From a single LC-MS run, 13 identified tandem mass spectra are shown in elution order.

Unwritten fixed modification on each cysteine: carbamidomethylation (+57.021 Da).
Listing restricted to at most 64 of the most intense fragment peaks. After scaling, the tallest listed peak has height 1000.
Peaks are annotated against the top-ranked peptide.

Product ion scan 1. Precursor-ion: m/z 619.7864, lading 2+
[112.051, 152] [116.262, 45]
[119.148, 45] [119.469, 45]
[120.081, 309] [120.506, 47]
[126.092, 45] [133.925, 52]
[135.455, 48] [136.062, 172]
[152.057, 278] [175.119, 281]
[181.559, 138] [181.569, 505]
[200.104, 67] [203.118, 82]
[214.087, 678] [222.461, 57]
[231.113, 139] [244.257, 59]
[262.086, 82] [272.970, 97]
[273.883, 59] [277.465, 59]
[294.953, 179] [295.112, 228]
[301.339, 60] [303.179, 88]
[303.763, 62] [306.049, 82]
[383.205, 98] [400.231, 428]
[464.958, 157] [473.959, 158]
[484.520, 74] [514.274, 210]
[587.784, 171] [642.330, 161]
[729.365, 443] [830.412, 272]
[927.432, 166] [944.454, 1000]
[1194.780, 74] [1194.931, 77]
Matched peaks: Imm-F (120.081), y1 (175.119), b2-CH4SO (231.113), M(ox)N internal (262.086), b2 (295.112), y2 (303.179), y3-NH3 (383.205), y3 (400.231), y4 (514.274), precursor-CH4SO^2 (587.784), y5 (642.330), y6 (729.365), y7 (830.412), y8-NH3 (927.432), y8 (944.454)
ID: FM(ox)NTSQNPQR
Confidence: 0.99

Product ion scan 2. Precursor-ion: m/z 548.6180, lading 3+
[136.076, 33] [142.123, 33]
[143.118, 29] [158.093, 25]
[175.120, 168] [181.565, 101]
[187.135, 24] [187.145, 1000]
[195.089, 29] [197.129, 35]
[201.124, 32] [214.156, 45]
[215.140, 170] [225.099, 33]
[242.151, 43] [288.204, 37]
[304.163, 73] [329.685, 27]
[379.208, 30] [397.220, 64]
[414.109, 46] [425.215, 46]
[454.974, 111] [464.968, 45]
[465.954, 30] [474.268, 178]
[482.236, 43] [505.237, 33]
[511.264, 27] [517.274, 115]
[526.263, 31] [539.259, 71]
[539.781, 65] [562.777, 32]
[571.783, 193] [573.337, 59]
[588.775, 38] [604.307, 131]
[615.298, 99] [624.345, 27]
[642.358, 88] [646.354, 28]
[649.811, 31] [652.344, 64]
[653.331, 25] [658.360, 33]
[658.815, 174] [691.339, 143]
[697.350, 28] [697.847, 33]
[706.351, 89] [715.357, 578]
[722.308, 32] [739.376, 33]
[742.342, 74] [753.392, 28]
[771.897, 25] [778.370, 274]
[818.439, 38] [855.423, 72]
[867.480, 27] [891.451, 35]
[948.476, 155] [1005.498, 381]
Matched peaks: Imm-K(ac) (143.118), y1-NH3 (158.093), y1 (175.120), a2 (187.145), HG internal (195.089), b2-H2O (197.129), LS internal (201.124), b2 (215.140), SH internal (225.099), y4 (517.274), y11-H2O^2 (562.777), y11^2 (571.783), y5 (604.307), y12^2 (615.298), y13-H2O^2 (649.811), y13^2 (658.815), y6 (691.339), y14-H2O^2 (706.351), y14^2 (715.357), b8 (753.392), y15^2 (771.897), y7 (778.370), y8 (891.451), y9 (948.476), y10 (1005.498)
ID: TILSSHGGISSSGK(ac)DR
Confidence: 0.99
Probable co-eluting peptide: QIISETYSR/2 at m/z 548.79, with b2 (242.151), y3 (425.215), y4 (526.263), y6 (742.342), y7 (855.423)

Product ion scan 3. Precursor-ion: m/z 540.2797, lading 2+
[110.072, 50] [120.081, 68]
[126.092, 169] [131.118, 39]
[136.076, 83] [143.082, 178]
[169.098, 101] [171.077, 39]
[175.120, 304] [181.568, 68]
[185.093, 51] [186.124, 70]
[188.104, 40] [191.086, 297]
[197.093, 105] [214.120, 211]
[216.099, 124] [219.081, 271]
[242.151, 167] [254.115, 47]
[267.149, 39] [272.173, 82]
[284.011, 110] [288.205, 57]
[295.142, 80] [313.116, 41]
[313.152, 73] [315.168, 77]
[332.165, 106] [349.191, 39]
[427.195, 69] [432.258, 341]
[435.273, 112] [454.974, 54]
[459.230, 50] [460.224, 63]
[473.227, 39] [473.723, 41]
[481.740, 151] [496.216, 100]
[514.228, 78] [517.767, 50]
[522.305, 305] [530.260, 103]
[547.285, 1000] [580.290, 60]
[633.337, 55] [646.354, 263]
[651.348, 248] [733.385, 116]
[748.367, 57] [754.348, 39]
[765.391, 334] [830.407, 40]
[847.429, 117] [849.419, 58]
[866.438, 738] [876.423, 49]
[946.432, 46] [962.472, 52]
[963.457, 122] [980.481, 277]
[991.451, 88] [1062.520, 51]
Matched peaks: Imm-F (120.081), y1 (175.120), a2 (186.124), b2-NH3 (197.093), b2 (214.120), y2 (288.205), b3 (315.168), y3 (435.273), y8-H2O^2 (481.740), y4 (522.305), y5-H2O (633.337), y5 (651.348), y6-NH3 (748.367), y6 (765.391), y7-NH3 (849.419), y7 (866.438), y8-H2O (962.472), y8-NH3 (963.457), y8 (980.481)
ID: VNTNESFIR
Confidence: 0.99

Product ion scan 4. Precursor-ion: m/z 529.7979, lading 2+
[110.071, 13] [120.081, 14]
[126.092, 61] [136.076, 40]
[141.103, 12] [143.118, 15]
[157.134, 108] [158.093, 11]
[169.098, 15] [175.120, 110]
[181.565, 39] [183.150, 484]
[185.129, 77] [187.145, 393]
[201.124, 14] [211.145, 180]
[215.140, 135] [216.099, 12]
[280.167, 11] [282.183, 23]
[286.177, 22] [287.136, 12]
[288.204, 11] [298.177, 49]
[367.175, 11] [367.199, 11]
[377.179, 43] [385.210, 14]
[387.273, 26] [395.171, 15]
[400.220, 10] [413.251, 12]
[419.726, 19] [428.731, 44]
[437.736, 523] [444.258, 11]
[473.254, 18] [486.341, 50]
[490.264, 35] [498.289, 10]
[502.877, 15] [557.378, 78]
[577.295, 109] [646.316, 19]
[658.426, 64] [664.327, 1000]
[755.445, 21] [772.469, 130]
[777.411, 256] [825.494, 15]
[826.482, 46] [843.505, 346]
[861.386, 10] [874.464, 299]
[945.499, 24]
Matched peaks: AP-CO internal (141.103), a2 (157.134), y1-NH3 (158.093), AP internal (169.098), y1 (175.120), PI-CO internal (183.150), b2 (185.129), IS internal (201.124), PI internal (211.145), PIS-H2O internal (280.167), b3 (282.183), PIS internal (298.177), y3 (377.179), PISS internal (385.210), y8-H2O^2 (428.731), y8^2 (437.736), y9^2 (473.254), y4 (490.264), y5 (577.295), y6-H2O (646.316), y6 (664.327), y7 (777.411), y8 (874.464), y9 (945.499)
ID: LAPISSLSDR
Confidence: 0.99

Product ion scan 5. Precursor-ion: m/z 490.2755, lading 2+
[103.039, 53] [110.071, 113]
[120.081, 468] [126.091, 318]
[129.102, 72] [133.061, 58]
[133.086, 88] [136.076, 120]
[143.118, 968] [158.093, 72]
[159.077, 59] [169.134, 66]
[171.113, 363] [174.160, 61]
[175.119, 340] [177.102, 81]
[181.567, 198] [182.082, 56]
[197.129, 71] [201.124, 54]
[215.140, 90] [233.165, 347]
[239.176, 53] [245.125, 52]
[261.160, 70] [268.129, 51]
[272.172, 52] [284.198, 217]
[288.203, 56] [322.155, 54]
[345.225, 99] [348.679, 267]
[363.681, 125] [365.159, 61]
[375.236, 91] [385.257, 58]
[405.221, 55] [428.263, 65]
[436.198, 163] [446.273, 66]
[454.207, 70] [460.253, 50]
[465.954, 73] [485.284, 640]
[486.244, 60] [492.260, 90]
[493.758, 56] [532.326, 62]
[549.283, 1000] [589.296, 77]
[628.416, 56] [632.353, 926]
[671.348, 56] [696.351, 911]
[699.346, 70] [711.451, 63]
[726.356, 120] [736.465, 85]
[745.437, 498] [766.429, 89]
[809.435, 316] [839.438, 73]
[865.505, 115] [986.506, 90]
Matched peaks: Imm-F (120.081), Imm-K(ac)-NH3 (126.091), a2 (143.118), y1-NH3 (158.093), b2 (171.113), y1 (175.119), LF-CO internal (233.165), LF internal (261.160), b3 (284.198), y2 (322.155), y5^2 (348.679), y6^2 (405.221), y3-CH4SO (428.263), y4-CH4SO (485.284), y3 (492.260), y4 (549.283), y5-CH4SO (632.353), y5 (696.351), y6-CH4SO (745.437), y6 (809.435)
ID: GILFGK(ac)M(ox)R
Confidence: 0.99

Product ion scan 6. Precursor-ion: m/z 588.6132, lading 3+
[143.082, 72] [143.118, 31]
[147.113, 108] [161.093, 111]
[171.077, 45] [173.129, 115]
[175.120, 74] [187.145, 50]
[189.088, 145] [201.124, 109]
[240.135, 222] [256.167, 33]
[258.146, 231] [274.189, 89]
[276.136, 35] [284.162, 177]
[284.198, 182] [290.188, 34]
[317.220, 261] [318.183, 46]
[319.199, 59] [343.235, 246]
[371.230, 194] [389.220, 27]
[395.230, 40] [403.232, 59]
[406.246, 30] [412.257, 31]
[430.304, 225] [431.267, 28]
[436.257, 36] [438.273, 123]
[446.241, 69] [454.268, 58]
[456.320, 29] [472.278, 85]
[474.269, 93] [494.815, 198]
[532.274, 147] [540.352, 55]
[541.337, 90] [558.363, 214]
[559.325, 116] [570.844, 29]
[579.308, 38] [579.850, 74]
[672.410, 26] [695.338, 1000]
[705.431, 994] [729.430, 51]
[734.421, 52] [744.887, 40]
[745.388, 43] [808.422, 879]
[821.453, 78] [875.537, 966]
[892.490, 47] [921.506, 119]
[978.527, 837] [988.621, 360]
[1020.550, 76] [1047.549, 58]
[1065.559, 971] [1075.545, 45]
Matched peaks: Imm-K(ac) (143.118), y1 (175.120), y3 (474.269), y10^2 (579.308), y5 (734.421), y13^2 (744.887), y13^2+i (745.388), y6 (821.453), y7 (892.490), y9 (1020.550)
ID: DCM(ox)IAHGAASFLK(ac)ER
Confidence: 0.90

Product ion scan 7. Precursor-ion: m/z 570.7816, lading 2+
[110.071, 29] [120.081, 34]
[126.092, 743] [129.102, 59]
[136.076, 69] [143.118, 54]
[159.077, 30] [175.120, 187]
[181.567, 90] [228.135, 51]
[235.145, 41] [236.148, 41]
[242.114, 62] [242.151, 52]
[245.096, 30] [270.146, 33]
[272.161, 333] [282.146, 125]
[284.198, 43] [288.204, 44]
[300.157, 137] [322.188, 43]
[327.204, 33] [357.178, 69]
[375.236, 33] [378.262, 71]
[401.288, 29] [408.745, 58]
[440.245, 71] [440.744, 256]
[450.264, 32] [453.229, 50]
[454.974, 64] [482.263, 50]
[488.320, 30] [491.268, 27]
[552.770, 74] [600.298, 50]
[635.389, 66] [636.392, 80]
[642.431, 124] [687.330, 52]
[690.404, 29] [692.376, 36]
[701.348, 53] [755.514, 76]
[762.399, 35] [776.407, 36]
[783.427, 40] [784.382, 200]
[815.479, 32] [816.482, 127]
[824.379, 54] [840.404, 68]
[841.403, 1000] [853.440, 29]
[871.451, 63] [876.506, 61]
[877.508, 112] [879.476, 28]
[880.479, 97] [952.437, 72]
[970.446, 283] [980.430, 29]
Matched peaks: Imm-F (120.081), Imm-K(ac)-NH3 (126.092), a1 (143.118), y1 (175.120), GPS internal (242.114), a2 (272.161), b2-H2O (282.146), b2 (300.157), y2 (322.188), b3 (357.178), y3 (453.229), y4 (600.298), y5 (687.330), y6 (784.382), y7-NH3 (824.379), y7 (841.403), y8-H2O (952.437), y8 (970.446)
ID: K(ac)EGPSFMFR
Confidence: 0.99

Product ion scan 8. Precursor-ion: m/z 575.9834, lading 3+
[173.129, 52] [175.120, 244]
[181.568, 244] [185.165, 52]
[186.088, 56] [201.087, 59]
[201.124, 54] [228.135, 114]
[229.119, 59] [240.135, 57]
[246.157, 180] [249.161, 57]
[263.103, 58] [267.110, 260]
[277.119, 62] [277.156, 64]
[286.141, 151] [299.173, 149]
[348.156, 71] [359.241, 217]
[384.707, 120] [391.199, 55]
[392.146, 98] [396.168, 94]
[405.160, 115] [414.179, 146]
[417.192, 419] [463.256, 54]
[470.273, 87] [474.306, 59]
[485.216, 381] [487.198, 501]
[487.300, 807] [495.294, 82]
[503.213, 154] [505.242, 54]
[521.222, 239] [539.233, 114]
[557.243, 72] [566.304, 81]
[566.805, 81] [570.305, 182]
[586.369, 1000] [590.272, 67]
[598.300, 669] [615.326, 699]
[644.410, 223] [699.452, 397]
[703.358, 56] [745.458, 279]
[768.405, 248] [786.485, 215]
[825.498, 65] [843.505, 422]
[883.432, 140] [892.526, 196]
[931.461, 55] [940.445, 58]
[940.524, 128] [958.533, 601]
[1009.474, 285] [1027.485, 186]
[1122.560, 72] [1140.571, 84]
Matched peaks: SL-CO internal (173.129), y1 (175.120), SL internal (201.124), VQ internal (228.135), y2 (246.157), b2 (267.110), EF internal (277.119), K(ac)D internal (286.141), EFA internal (348.156), y3 (359.241), b6^2 (384.707), b3-H2O (396.168), b3 (414.179), y4-NH3 (470.273), b4 (485.216), y4 (487.300), b9-H2O^2 (505.242), precursor-NH3^3 (570.305), y5 (586.369), b5 (598.300), y6 (699.452), b6 (768.405), y7 (786.485), y8-H2O (825.498), y8 (843.505), b7 (883.432), y9-H2O (940.524), y9 (958.533), b9-H2O (1009.474), b9 (1027.485), b10-H2O (1122.560), b10 (1140.571)
ID: HEFALK(ac)DGSLVQIAR
Confidence: 0.99

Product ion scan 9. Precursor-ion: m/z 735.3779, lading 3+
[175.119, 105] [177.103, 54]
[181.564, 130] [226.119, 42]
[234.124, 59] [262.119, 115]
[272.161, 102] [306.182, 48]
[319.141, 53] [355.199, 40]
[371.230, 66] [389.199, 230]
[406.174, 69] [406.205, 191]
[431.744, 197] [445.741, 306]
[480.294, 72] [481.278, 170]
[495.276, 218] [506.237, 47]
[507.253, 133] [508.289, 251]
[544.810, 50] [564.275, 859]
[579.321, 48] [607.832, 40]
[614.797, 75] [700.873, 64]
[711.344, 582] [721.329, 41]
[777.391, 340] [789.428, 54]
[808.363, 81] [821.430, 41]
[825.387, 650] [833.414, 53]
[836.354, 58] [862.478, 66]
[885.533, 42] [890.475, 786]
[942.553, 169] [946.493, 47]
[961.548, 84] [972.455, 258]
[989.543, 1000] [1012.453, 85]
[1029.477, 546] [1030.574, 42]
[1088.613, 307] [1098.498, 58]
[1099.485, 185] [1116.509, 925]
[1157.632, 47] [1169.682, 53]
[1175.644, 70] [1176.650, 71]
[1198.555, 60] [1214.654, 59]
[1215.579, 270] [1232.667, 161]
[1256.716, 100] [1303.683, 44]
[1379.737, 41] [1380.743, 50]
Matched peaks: y1 (175.119), FN-CO internal (234.124), FN internal (262.119), b2 (272.161), GFN internal (319.141), b3 (371.230), b7^2 (389.199), SGFN internal (406.174), y4 (406.205), b8^2 (445.741), a4 (480.294), b9^2 (495.276), y10-H2O^2 (506.237), y5 (507.253), b4 (508.289), b10^2 (544.810), y6 (564.275), b11-H2O^2 (579.321), b12-H2O^2 (607.832), y7 (711.344), b7 (777.391), y8-NH3 (808.363), y8 (825.387), a8 (862.478), b8 (890.475), a9 (961.548), y9 (972.455), b9 (989.543), y10-NH3 (1012.453), y10 (1029.477), b10 (1088.613), y11-H2O (1098.498), y11-NH3 (1099.485), y11 (1116.509), b11-H2O (1157.632), b11 (1175.644), b11+i (1176.650), y12-NH3 (1198.555), b12-H2O (1214.654), y12 (1215.579), b12 (1232.667), b13 (1379.737), b13+i (1380.743)
ID: TK(ac)VHPGDIVVSGFNFGTGSSR
Confidence: 0.99

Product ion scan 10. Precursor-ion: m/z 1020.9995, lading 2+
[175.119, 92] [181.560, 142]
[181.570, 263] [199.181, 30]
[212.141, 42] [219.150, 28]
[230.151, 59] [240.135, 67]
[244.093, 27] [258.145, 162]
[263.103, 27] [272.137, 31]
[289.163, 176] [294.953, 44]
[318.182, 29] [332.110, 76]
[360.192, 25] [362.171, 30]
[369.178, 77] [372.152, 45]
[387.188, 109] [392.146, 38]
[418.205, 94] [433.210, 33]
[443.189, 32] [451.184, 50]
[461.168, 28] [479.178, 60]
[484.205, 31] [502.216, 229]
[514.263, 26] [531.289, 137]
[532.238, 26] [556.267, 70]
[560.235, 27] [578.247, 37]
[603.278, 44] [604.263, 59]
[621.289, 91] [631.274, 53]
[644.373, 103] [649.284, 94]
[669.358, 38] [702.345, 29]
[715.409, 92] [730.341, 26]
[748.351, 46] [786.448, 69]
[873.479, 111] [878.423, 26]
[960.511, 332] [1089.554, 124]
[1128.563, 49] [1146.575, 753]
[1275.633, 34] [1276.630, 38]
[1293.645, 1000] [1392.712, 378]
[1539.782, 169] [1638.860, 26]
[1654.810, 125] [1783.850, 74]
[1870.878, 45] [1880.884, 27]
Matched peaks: y1 (175.119), a2 (230.151), b2-H2O (240.135), EN internal (244.093), b2 (258.145), DF internal (263.103), y2-NH3 (272.137), y2 (289.163), SED internal (332.110), DFV internal (362.171), b3-H2O (369.178), b3 (387.188), EDF internal (392.146), y3 (418.205), VFGE internal (433.210), SEDF internal (479.178), b4-H2O (484.205), b4 (502.216), y4-NH3 (514.263), y4 (531.289), b9-H2O^2 (532.238), a5 (621.289), b5-H2O (631.274), y5 (644.373), b5 (649.284), y6 (715.409), b6-H2O (730.341), b6 (748.351), y7 (786.448), y8 (873.479), y9 (960.511), y10 (1089.554), y11-H2O (1128.563), y11 (1146.575), y12-H2O (1275.633), y12-NH3 (1276.630), y12 (1293.645), y13 (1392.712), y14 (1539.782), y15 (1654.810), y16 (1783.850), y17 (1870.878)
ID: K(ac)SEDFVFGESSAALLENR
Confidence: 0.98

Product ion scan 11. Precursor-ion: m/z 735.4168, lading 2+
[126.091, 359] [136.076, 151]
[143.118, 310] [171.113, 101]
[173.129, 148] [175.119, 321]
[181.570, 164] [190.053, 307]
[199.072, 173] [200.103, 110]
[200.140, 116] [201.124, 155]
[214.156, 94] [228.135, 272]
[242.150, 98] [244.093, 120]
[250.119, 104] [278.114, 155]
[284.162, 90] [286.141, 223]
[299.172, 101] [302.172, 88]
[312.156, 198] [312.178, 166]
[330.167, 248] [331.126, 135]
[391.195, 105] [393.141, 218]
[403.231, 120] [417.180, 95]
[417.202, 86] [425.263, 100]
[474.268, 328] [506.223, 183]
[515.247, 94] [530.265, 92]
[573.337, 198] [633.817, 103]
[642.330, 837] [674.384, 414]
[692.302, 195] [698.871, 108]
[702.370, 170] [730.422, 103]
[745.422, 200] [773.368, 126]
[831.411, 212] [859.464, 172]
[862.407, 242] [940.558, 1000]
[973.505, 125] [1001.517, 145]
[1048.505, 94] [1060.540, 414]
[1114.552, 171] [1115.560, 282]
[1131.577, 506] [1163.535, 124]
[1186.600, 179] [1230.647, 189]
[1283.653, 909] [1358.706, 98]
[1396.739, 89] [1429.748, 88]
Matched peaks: Imm-K(ac)-NH3 (126.091), Imm-K(ac) (143.118), y1 (175.119), b1 (190.053), b3 (417.180), b4 (530.265), y6 (730.422), y8 (940.558)
ID: (ac)-M(ox)LNIPIIANSK(ac)R
Confidence: 0.90

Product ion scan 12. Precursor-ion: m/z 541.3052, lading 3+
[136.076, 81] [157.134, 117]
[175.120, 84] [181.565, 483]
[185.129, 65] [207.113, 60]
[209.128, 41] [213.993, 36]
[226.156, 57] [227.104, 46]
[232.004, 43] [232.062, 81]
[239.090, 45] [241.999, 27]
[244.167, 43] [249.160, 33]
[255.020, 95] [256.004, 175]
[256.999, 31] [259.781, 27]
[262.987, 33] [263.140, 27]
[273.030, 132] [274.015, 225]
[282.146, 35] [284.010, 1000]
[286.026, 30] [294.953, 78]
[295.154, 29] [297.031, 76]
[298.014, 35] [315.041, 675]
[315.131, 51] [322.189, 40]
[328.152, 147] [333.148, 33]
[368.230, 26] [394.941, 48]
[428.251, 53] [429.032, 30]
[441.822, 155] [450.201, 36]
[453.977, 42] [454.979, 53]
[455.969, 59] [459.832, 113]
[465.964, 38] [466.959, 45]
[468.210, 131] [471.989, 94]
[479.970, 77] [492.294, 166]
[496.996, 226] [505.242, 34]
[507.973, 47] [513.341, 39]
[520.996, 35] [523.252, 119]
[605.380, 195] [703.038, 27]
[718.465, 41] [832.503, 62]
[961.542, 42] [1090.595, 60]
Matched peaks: Imm-Y (136.076), a2 (157.134), y1 (175.120), b2 (185.129), y2 (322.189), y3 (492.294), y4 (605.380), y5 (718.465), y6 (832.503), y7 (961.542), y8 (1090.595)
ID: AIAYIEENLLK(ac)FR
Confidence: 0.90

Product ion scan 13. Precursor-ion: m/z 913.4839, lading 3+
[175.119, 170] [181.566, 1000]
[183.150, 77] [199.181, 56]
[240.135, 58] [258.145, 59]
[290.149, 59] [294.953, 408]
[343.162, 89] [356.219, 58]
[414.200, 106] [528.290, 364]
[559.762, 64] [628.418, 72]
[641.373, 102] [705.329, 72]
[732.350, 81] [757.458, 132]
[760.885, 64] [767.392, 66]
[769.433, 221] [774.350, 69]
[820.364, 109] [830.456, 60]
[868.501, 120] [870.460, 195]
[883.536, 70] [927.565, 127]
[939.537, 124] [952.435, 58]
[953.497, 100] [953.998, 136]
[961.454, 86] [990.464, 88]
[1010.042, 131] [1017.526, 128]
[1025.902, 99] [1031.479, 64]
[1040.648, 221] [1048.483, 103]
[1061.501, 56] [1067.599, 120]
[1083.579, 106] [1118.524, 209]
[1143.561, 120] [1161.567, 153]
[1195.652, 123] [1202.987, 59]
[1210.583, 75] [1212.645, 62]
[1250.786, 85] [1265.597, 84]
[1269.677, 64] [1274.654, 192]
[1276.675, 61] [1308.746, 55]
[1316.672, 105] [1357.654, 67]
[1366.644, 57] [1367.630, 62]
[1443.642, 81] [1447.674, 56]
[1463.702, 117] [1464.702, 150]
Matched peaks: y1 (175.119), y4 (528.290), y5 (641.373), y6 (769.433), y7 (868.501), y8 (939.537), y17^2 (953.497), y17^2+i (953.998), y18^2 (1010.042), y9 (1067.599), y19^2 (1083.579), y10 (1195.652), y11 (1308.746)
ID: SDLSK(ac)FISSTAHNLQQAVQLPQQR
Confidence: 0.98

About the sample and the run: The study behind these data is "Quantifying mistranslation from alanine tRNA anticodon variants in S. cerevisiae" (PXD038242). Sampled organism(s): Saccharomyces cerevisiae. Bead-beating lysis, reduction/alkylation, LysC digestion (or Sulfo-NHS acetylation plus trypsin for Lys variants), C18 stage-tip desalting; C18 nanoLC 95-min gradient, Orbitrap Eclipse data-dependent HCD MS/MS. Recorded for this sample: material: cells; medium: medium lacking leucine and uracil. Protein digestion was performed with trypsin. Spectra were acquired by HCD fragmentation; the instrument was Orbitrap Eclipse.